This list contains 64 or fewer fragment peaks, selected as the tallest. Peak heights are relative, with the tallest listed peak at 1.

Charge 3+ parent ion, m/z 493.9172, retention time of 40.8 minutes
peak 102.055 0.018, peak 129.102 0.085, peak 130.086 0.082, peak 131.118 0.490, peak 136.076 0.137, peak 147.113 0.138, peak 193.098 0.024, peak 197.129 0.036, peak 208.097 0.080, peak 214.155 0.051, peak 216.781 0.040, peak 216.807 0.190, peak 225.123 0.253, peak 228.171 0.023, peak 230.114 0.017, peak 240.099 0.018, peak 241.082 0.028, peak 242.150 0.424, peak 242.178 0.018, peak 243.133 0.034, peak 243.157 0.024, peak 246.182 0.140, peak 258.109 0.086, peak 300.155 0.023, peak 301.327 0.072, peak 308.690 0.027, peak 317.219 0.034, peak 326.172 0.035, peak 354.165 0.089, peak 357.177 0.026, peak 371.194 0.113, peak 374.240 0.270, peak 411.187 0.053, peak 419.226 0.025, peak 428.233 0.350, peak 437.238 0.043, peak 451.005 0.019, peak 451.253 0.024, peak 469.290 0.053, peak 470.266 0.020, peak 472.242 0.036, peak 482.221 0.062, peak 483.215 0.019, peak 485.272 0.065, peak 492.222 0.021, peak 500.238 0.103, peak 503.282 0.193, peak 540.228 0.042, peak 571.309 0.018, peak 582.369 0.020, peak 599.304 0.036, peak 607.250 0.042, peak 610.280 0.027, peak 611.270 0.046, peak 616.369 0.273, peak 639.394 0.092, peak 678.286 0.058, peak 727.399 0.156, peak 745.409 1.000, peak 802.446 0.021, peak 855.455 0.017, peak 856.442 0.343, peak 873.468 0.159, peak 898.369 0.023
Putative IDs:
* QRALLGYADNQCK (confidence 90%)
Modifications: none
Molecular formula: C62H102N20O20S
Precursor mass error: -0.2 ppm
Cleavages seen: 7 of 12
From protein: Glyoxalase domain-containing protein 4 (Glod4, Q9CPV4)
Position in protein: 171-183
Taxon: Mus musculus
Order taken from the database: Q1-L4, N10-C12
Assignments:
- y1-H2O+, 129.102
- y1-NH3+, 130.086
- imm Y, 136.076
- y1+, 147.113
- b4+, 469.290
- y4+, 492.222
- b5+, 582.369
- y5+, 607.250
- b6+, 639.394
- y6+, 678.286
- b7+, 802.446
- y8+, 898.369

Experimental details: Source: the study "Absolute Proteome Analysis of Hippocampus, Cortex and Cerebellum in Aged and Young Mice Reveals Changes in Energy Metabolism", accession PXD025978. Derived from Mus musculus. Sample details: strain: C57BL/10J; extract: SDS lysate, MED FASP LysC and trypsin digest. The protease here was trypsin. The fragmentation method was HCD, and the measurements were made on Q Exactive HF.